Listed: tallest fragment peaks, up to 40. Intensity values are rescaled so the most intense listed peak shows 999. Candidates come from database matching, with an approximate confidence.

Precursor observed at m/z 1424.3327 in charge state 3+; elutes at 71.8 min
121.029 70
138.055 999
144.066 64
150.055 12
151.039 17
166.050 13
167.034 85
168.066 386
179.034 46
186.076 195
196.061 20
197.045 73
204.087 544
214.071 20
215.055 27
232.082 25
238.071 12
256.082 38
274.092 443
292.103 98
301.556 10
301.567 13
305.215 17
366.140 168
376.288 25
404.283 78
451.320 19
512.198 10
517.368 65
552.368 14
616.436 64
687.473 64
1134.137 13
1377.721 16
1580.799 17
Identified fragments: nothing assigned
Top candidate: not identified
Measured neutral mass: 4269.976 Da

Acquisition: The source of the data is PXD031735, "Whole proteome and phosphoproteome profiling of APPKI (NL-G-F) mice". Species of origin: Mus musculus. The sample: material: brain. Digestion enzyme: trypsin. Peptides were fragmented with HCD and the spectra were recorded on Q Exactive HF.